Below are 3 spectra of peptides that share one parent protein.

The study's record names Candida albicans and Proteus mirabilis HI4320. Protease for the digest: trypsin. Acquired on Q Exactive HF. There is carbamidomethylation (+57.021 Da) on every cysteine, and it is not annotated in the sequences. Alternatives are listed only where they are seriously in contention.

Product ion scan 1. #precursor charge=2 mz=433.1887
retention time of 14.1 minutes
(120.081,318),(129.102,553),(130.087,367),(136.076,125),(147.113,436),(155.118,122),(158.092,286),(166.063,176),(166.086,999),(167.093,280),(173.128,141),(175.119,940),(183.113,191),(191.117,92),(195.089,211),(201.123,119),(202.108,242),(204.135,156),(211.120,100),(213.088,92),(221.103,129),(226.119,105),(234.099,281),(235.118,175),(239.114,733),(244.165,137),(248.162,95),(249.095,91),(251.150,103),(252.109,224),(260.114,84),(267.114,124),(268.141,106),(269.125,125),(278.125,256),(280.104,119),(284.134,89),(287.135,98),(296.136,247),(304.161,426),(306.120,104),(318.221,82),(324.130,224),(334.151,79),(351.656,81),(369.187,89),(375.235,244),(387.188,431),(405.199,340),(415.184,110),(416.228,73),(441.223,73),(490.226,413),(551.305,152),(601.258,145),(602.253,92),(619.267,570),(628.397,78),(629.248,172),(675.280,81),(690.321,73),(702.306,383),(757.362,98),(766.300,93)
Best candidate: VM[Oxidation]EGEER
Match probability: 99%
Runners-up: -
Peak labels: 158.092 [y1-NH3] | 175.119 [y1] | 183.113 [b2-CH4SO] | 287.135 [y2-NH3] | 304.161 [y2] | 490.226 [y4] | 601.258 [y5-H2O] | 619.267 [y5] | 702.306 [y6-CH4SO] | 766.300 [y6]

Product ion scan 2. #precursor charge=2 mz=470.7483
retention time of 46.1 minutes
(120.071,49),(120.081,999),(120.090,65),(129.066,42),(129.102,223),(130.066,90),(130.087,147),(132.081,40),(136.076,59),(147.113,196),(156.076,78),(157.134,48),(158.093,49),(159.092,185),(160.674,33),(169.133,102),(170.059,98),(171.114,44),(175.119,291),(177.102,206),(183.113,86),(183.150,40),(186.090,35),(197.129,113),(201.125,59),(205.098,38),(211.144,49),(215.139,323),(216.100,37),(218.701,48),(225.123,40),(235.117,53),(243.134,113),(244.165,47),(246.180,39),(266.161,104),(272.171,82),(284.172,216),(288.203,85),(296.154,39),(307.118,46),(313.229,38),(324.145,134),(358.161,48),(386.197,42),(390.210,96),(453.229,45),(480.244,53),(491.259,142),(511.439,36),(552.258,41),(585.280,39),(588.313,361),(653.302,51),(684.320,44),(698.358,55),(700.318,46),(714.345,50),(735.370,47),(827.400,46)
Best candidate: LELDWHK
Match probability: 98%
Runners-up: -
Peak labels: 129.102 [y1-H2O] | 130.087 [y1-NH3] | 147.113 [y1] | 159.092 [immonium W] | 215.139 [a2] | 225.123 [b2-H2O] | 243.134 [b2] | 266.161 [y2-H2O] | 284.172 [y2] | 358.161 [int ELD] | 453.229 [b4-H2O] | 552.258 [int LDWH] | 585.280 [y4] | 698.358 [y5] | 827.400 [y6]

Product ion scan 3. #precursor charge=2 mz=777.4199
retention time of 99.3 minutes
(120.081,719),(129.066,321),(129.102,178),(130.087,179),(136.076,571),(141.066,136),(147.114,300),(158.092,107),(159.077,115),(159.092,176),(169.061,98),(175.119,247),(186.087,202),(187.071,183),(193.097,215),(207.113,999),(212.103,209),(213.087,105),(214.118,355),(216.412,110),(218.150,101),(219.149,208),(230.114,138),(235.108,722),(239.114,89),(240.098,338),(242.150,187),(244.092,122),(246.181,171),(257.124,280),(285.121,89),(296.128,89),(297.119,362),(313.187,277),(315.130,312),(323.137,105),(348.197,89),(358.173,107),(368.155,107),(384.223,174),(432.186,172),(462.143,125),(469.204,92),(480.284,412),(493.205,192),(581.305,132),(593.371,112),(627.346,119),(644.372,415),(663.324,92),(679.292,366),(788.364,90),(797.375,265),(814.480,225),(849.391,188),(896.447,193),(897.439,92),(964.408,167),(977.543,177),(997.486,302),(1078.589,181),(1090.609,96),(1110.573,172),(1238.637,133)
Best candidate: SFIQTQQQISFVK
Match probability: 99%
Runners-up: -
Peak labels: 120.081 [immonium F] | 129.102 [y1-H2O] | 130.087 [y1-NH3] | 147.114 [y1] | 207.113 [a2] | 235.108 [b2] | 246.181 [y2] | 348.197 [b3] | 358.173 [int QTQ] | 480.284 [y4] | 593.371 [y5] | 977.543 [y8] | 1078.589 [y9]
Probably mixed in: DAQGALTVSETTFGR, charge 2, m/z 776.88; its peaks: 175.119 [y1] | 187.071 [b2] | 315.130 [b3] | 581.305 [y5] | 896.447 [y8] | 1238.637 [y12]

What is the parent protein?
Aspartate--ammonia ligase (asnA, B4F0D5, Proteus mirabilis).

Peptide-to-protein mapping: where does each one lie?
SFIQTQQQISFVK (4-16), VMEGEER (122-128), LELDWHK (274-280).

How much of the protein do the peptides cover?
Coverage: 27 of 330 residues, 8%.